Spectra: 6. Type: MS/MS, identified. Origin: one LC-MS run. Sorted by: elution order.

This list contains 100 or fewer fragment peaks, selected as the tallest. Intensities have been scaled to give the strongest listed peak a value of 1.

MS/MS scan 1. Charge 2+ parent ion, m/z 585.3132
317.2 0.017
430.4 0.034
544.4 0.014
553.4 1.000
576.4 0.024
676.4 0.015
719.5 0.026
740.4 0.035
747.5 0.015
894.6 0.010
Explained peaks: 740.4 (y6) | 430.4 (b2 +[TMT6plex]-SL) | 747.5 (b5 +PGY) | 894.6 (b6 +M[Oxidation]) | 719.5 (a5) | 576.4 (p-H2O++)
Rank 1: [TMT6plex]-SLPGYM[Oxidation]TR (confidence 90%)
Protein match: Isocitrate dehydrogenase [NAD] subunit beta, mitochondrial (IDH3B, O43837)
Residues the ladder does not order: S1-L2, P3-Y5, T7-R8

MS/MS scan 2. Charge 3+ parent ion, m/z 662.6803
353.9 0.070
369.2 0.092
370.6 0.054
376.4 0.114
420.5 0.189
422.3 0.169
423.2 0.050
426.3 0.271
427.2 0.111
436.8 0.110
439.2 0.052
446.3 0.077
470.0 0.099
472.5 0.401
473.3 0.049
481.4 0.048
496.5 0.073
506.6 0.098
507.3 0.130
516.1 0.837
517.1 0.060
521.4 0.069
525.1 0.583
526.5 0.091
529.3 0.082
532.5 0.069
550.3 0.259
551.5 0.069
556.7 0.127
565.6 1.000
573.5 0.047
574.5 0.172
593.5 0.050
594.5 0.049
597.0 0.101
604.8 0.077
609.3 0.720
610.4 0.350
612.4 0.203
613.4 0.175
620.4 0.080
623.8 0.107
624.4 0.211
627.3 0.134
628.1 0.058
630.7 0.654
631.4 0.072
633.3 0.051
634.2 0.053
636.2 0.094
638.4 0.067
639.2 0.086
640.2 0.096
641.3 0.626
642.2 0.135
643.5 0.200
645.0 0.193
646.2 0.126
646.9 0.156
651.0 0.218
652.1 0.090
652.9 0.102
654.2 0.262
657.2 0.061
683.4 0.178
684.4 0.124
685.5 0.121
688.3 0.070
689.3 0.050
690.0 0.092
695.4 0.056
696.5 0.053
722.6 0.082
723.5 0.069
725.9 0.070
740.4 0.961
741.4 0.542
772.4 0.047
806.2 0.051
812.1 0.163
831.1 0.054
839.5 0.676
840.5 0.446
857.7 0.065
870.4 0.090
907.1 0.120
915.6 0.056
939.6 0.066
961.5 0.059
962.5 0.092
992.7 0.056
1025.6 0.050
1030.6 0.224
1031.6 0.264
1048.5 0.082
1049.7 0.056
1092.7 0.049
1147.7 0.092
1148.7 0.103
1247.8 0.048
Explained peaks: 369.2 (y3 +GHR) | 426.3 (y4 +G) | 612.4 (y6 +SV) | 683.4 (y7 +A) | 740.4 (y8 +G) | 839.5 (y9 +V) | 420.5 (y9++) | 470.0 (y10++ +V) | 1025.6 (y11 +S) | 641.3 (y14++ +PSA) | 446.3 (b2 +[TMT6plex]-DT) | 609.3 (b3 +Y) | 961.5 (b7) | 1048.5 (b8 +S) | 1147.7 (b9 +V) | 574.5 (b9++) | 623.8 (b10++ +V) | 1030.6 (b8-H2O) | 565.6 (b9-H2O++) | 643.5 (b11-H2O++) | 722.6 (b13-H2O++) | 610.4 (b3 isotope) | 741.4 (y8 isotope) | 840.5 (y9 isotope) | 1049.7 (b8 isotope)
Rank 1: [TMT6plex]-DTYPPSASVVGASVGGHR (confidence 99%)
Protein match: RNA-binding protein 15 (RBM15, Q96T37)
Residues the ladder does not order: D1-T2, P5-A7, S13-V14, G16-R18

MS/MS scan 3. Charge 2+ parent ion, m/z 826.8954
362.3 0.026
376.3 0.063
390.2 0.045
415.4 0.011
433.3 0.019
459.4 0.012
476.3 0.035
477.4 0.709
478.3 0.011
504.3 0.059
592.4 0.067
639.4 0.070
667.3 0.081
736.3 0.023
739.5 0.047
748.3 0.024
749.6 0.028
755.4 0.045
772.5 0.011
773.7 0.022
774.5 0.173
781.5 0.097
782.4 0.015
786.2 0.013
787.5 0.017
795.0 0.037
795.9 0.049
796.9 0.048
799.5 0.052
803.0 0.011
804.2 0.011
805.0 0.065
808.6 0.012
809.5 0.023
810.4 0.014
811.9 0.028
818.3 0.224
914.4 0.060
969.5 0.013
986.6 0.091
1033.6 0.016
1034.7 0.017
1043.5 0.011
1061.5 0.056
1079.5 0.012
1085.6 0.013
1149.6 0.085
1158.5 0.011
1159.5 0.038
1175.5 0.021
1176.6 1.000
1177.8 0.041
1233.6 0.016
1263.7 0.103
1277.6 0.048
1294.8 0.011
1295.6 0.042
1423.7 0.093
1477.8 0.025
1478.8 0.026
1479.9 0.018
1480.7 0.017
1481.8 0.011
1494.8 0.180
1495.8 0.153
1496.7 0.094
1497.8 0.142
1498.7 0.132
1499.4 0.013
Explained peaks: 376.3 (y1 +K[TMT6plex]) | 477.4 (y2 +T) | 592.4 (y3 +D) | 739.5 (y4 +F) | 986.6 (y6 +C[Carbamidomethyl]S) | 1149.6 (y7 +Y) | 1263.7 (y8 +N) | 390.2 (b1 +[TMT6plex]-C[Carbamidomethyl]) | 504.3 (b2 +N) | 667.3 (b3 +Y) | 914.4 (b5 +C[Carbamidomethyl]S) | 1061.5 (b6 +F) | 1176.6 (b7 +D) | 1277.6 (b8 +T) | 1043.5 (b6-H2O) | 1158.5 (b7-H2O) | 1159.5 (b7-NH3) | 362.3 (a1) | 476.3 (a2) | 639.4 (a3) | 818.3 (p-H2O++) | 478.3 (y2 isotope) | 1177.8 (b7 isotope)
Rank 1: [TMT6plex]-C[Carbamidomethyl]NYC[Carbamidomethyl]SFDTK[TMT6plex] (confidence 99%)
Residues the ladder does not order: C4-S5

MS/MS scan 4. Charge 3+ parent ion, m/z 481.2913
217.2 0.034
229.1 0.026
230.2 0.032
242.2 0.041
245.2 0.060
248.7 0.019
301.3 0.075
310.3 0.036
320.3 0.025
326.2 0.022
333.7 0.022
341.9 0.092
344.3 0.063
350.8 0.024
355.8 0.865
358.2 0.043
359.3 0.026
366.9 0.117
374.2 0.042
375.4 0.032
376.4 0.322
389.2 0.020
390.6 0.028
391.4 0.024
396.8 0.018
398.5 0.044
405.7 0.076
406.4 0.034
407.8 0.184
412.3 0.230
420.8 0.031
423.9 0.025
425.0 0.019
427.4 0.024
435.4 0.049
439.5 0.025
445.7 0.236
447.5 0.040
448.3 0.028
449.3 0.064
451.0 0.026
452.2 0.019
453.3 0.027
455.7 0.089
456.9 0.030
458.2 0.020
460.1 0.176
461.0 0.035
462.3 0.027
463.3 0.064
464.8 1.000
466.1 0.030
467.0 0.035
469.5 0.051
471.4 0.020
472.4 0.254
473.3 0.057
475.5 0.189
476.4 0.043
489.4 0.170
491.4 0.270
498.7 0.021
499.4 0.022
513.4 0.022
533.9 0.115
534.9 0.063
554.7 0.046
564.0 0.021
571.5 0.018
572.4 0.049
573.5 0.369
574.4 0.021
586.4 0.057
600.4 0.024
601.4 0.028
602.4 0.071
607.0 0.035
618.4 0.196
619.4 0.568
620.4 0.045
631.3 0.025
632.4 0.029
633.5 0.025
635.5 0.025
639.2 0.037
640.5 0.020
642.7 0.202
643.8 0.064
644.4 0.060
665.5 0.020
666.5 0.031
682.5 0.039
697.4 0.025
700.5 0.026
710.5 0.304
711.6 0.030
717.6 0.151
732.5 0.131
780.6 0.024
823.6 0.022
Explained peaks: 376.4 (y1 +K[TMT6plex]) | 491.4 (y2 +D) | 619.4 (y3 +Q) | 732.5 (y4 +I) | 366.9 (y4++) | 573.5 (b3 +[TMT6plex]-MVL) | 710.5 (b4 +H) | 355.8 (b4++) | 823.6 (b5 +I) | 412.3 (b5++) | 533.9 (b7++ +QD) | 475.5 (p-H2O+++) | 574.4 (b3 isotope) | 620.4 (y3 isotope) | 711.6 (b4 isotope)
Rank 1: [TMT6plex]-MVLHIQDK[TMT6plex] (confidence 99%)
Protein match: tRNA wybutosine-synthesizing protein 5 (TYW5, A2RUC4)
Residues the ladder does not order: M1-L3

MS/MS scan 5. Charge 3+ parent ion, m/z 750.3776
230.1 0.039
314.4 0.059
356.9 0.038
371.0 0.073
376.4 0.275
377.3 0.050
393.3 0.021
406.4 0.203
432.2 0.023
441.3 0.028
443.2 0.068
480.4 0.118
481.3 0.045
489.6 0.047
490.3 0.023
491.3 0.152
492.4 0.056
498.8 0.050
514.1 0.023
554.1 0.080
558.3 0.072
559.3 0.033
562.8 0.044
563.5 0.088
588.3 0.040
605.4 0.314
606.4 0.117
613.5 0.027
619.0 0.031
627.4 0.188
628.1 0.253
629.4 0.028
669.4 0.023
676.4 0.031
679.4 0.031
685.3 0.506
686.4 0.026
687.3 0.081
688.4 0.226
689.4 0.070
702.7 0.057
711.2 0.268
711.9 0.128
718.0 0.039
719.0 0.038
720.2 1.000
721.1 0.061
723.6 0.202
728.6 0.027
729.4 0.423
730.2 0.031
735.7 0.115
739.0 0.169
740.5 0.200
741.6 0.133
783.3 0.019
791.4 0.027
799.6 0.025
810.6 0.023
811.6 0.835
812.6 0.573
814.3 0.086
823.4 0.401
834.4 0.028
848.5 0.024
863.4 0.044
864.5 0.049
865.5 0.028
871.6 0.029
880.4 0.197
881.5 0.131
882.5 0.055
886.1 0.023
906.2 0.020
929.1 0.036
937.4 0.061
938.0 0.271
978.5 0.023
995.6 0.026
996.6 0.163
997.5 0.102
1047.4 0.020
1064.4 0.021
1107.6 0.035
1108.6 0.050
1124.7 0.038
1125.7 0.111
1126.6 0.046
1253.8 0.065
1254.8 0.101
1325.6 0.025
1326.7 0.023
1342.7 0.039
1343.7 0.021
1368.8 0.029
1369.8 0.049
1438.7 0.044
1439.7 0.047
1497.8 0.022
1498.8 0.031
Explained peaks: 376.4 (y1 +K[TMT6plex]) | 491.3 (y2 +D) | 605.4 (y3 +N) | 881.5 (y5 +EM[Oxidation]) | 996.6 (y6 +D) | 1125.7 (y7 +E) | 563.5 (y7++) | 628.1 (y8++ +E) | 1438.7 (y10 +PS) | 720.2 (y10++) | 480.4 (b2 +[TMT6plex]-LH) | 740.5 (b4 +FL) | 811.6 (b5 +A) | 406.4 (b5++) | 995.6 (b7 +PS) | 1124.7 (b8 +E) | 562.8 (b8++) | 1253.8 (b9 +E) | 1368.8 (b10 +D) | 685.3 (b10++) | 1497.8 (b11 +E) | 823.4 (b12++ +M[Oxidation]) | 880.4 (b13++ +N) | 588.3 (y3-NH3) | 864.5 (y5-NH3) | 978.5 (y6-H2O) | 1107.6 (y7-H2O) | 554.1 (b8-H2O++) | 627.4 (b3 or b9++) | 377.3 (y1 isotope) | 481.3 (b2 isotope) | 492.4 (y2 isotope) | 606.4 (y3 isotope) | 865.5 (y5-NH3 isotope) | 882.5 (y5 isotope) | 997.5 (y6 isotope) | 1126.6 (y7 isotope) | 1439.7 (y10 isotope)
Rank 1: [TMT6plex]-LHFLAPSEEDEM[Oxidation]NDK[TMT6plex] (confidence 99%)
Protein match: Prolyl 3-hydroxylase OGFOD1 (OGFOD1, Q8N543)
Residues the ladder does not order: L1-H2, F3-L4, P6-S7

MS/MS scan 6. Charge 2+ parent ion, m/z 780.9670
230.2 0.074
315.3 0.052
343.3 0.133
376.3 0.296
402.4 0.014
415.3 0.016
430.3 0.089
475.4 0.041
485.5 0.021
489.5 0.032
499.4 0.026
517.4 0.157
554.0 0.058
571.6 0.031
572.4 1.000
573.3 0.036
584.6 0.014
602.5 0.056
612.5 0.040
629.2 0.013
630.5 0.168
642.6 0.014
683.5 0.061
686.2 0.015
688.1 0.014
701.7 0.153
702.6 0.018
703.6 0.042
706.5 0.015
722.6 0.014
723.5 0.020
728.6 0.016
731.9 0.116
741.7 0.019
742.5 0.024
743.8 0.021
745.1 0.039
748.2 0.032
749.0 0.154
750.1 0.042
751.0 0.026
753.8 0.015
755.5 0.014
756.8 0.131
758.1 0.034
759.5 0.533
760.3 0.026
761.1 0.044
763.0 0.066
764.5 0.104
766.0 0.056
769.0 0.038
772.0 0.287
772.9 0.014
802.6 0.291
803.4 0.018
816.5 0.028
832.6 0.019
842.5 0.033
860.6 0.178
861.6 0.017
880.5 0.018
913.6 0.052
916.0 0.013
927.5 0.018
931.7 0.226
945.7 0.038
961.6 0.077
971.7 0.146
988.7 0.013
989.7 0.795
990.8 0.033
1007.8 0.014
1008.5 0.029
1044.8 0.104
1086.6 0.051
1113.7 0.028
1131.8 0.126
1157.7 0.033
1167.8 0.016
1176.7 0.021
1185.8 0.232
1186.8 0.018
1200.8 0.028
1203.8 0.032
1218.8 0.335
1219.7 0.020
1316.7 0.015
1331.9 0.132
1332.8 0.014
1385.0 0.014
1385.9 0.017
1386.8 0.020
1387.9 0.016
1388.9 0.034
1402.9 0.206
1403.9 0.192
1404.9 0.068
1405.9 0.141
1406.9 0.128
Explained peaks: 376.3 (y1 +K[TMT6plex]) | 475.4 (y2 +V) | 572.4 (y3 +P) | 701.7 (y4 +E) | 802.6 (y5 +T) | 931.7 (y6 +E) | 1044.8 (y7 +L) | 1131.8 (y8 +S) | 1218.8 (y9 +S) | 343.3 (b1 +[TMT6plex]-L) | 430.3 (b2 +S) | 517.4 (b3 +S) | 630.5 (b4 +L) | 759.5 (b5 +E) | 860.6 (b6 +T) | 989.7 (b7 +E) | 1086.6 (b8 +P) | 1185.8 (b9 +V) | 683.5 (y4-H2O) | 913.6 (y6-H2O) | 1113.7 (y8-H2O) | 1200.8 (y9-H2O) | 499.4 (b3-H2O) | 612.5 (b4-H2O) | 842.5 (b6-H2O) | 971.7 (b7-H2O) | 489.5 (a3) | 602.5 (a4) | 772.0 (p-H2O++) | 573.3 (y3 isotope) | 702.6 (y4 isotope) | 760.3 (b5 isotope) | 803.4 (y5 isotope) | 861.6 (b6 isotope) | 990.8 (b7 isotope) | 1186.8 (b9 isotope) | 1219.7 (y9 isotope)
Rank 1: [TMT6plex]-LSSLETEPVK[TMT6plex] (confidence 99%)
Protein match: Coiled-coil domain-containing protein 18 (CCDC18, Q5T9S5)
Residues the ladder does not order: none

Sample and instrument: Derived from Homo sapiens. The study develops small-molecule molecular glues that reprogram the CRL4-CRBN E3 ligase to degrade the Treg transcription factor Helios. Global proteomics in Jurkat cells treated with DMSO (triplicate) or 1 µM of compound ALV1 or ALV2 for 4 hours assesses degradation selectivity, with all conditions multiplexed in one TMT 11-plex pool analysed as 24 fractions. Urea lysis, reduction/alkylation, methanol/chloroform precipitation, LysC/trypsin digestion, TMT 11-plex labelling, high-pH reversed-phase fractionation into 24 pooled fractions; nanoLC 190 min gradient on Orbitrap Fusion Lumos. Sample details: run type: fraction series; strain: Jurkat; material: cells; health: T-cell acute lymphoblastic leukemia cell line; time: 4 hours; tmt channels: vehicle (DMSO) x3, ALV1 1 µM, ALV2 1 µM; fraction: 18. Proteins were digested with trypsin. Peptides were fragmented with CID and the spectra were recorded on Orbitrap Fusion Lumos. Fragment tolerance: 0.5 m/z.